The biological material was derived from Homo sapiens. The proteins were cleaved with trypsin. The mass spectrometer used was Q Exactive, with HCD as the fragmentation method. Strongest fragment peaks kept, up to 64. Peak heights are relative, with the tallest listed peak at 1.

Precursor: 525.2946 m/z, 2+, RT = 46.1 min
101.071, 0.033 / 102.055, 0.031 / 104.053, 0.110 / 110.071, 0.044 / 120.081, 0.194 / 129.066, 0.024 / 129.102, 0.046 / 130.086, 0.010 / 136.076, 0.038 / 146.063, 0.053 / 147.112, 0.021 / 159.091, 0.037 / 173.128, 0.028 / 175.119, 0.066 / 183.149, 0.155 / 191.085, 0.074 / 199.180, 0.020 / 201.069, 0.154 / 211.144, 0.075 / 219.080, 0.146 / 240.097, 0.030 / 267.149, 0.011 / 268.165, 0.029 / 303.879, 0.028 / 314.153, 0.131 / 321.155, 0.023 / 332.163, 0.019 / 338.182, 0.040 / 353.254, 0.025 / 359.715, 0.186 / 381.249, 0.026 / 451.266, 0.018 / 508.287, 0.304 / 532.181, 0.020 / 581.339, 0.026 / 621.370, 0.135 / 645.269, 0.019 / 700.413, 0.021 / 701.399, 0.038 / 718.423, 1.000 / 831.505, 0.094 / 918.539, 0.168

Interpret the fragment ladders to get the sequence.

The uncharged mass of the precursor at m/z 525.2946 (2+) is 1048.575 Da.

y ions in order from the C-terminus, measured from water plus a proton (19.018):
y1 175.119: +156.101 = R
y2 338.182: +163.063 = Y
y3 451.266: +113.084 = L/I
y4 508.287: +57.021 = G
y5 621.370: +113.083 = L/I
y6 718.423: +97.053 = P
y7 831.505: +113.082 = L/I
y8 918.539: +87.034 = S
What is left from the last y ion to MH+: 131.04 = M

b series | from N-terminus | start H+ (1.007):
b2 219.080: +218.073 = a gap, perhaps A + M(+15.99), or M + S
b3 332.163: +113.083 = L/I

The match is MSLPIGIYR (calculated mass 1048.574 Da). The steps do not tell L from I, so the letters chosen there are not shown by the ladders.

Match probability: 99%
Ion assignments: 104.053 [immonium M] | 136.076 [immonium Y] | 175.119 [y1] | 183.149 [internal LP-CO] | 191.085 [a2] | 201.069 [b2-H2O] | 211.144 [internal LP] | 219.080 [b2] | 268.165 [internal PIG] | 314.153 [b3-H2O] | 321.155 [y2-NH3] | 332.163 [b3] | 338.182 [y2] | 359.715 [y6++] | 381.249 [internal LPIG] | 451.266 [y3] | 508.287 [y4] | 621.370 [y5] | 701.399 [y6-NH3] | 718.423 [y6] | 831.505 [y7] | 918.539 [y8]